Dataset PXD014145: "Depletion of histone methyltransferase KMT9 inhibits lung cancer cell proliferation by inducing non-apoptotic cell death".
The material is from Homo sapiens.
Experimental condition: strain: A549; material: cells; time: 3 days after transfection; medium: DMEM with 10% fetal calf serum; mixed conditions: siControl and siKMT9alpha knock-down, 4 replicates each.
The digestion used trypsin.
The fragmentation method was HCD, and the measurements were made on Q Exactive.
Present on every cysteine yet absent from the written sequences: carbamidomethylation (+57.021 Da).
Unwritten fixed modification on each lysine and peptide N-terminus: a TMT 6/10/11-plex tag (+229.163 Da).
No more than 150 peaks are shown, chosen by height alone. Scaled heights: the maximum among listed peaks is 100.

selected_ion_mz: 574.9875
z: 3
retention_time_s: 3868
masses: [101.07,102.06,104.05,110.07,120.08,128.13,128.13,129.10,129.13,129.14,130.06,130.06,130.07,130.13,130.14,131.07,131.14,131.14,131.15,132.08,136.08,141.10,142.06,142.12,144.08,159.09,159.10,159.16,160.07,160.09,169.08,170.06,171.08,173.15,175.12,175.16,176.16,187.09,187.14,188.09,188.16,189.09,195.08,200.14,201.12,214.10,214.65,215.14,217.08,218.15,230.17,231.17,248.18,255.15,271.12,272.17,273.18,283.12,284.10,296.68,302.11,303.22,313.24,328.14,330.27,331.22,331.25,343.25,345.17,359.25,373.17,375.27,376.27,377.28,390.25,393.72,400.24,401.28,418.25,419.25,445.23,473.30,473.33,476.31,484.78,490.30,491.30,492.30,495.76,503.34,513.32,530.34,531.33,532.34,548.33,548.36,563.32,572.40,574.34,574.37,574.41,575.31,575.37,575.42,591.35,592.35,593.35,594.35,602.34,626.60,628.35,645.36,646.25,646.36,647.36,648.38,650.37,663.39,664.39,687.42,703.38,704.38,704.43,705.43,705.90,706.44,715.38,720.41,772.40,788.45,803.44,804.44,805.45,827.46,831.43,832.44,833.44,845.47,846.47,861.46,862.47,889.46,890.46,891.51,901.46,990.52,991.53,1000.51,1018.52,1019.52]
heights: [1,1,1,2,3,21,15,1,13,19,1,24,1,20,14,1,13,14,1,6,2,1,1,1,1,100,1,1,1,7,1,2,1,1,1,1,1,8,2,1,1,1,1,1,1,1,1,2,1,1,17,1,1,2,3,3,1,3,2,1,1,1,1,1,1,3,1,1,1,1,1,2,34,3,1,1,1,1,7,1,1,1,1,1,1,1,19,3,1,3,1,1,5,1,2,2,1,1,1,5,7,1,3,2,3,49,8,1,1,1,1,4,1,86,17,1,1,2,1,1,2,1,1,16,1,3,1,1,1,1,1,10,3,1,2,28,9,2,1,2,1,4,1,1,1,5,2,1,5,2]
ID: TSLDWWITDK
How sure: 0.99
Also possible: none
Modifications: only the fixed ones
Chemical formula: C75[13C]8H125N15[15N]2O22
Calculated monoisotopic mass: 1721.9394 Da
Explained intensity: 80%
Protein: Lysosome membrane protein 2 (SCARB2, Q14108)
Measured neutral mass: 1721.941 Da
Identified fragments:
376.27,y1
491.30,y2
592.35,y3
296.68,y3++
705.43,y4
891.51,y5
331.22,b1
418.25,b2
531.33,b3
646.36,b4
832.44,b5
1018.52,b6
359.25,y1-NH3
473.30,y2-H2O
574.34,y3-H2O
687.42,y4-H2O
400.24,b2-H2O
513.32,b3-H2O
628.35,b4-H2O
1000.51,b6-H2O
303.22,a1
390.25,a2
503.34,a3
804.44,a5
990.52,a6
187.14,int(IT-CO)
189.09,int(TD-CO)
201.12,int(SL)
215.14,int(IT)
217.08,int(TD)
302.11,int(DW)
345.17,int(WW-CO)
373.17,int(WW)
159.09,W immonium
230.17,whole tag
128.13,tag reporter
128.13,tag reporter
129.13,tag reporter
129.14,tag reporter
130.13,tag reporter
130.14,tag reporter
131.14,tag reporter
131.14,tag reporter
131.15,tag reporter
231.17,whole tag iso1
377.28,y1 iso1
419.25,b2 iso1
492.30,y2 iso1
532.34,b3 iso1
593.35,y3 iso1
594.35,y3 iso2
647.36,b4 iso1
706.44,y4 iso1
805.45,a5 iso1
833.44,b5 iso1
991.53,a6 iso1
1019.52,b6 iso1